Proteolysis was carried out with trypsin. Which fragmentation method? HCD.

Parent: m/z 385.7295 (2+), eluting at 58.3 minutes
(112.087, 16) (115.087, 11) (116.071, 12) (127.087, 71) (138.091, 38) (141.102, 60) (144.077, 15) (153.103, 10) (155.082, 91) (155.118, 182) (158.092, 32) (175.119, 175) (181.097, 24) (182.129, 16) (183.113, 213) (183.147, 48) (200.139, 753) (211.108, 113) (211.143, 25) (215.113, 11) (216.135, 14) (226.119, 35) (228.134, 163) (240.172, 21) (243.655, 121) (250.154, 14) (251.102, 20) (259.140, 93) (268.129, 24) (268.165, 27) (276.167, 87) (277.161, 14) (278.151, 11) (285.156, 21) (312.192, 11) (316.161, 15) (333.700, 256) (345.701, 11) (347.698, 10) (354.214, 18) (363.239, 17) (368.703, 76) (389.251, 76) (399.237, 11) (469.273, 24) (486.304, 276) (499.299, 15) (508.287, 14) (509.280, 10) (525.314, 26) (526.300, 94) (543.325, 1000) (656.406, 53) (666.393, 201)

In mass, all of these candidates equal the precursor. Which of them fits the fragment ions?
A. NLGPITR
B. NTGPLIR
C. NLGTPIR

Result: A, NLGPITR.

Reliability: 99%
Identified fragments:
* 543.33 = y5
* 200.14 = a2
* 486.30 = y4
* 175.12 = y1
* 228.13 = b2
* 243.66 = y4++
* 211.11 = b2-NH3
* 526.30 = y5-NH3
* 259.14 = y2-NH3
* 155.08 = GP internal
* 276.17 = y2
* 389.25 = y3
* 127.09 = GP-CO internal
* 656.41 = y6
* 158.09 = y1-NH3
* 268.17 = LGP internal
* 525.31 = y5-H2O
* 211.14 = PI internal
* 469.27 = y4-NH3
* 268.13 = b3-NH3
* 285.16 = b3
* 112.09 = R-NH3 immonium
* 312.19 = PIT internal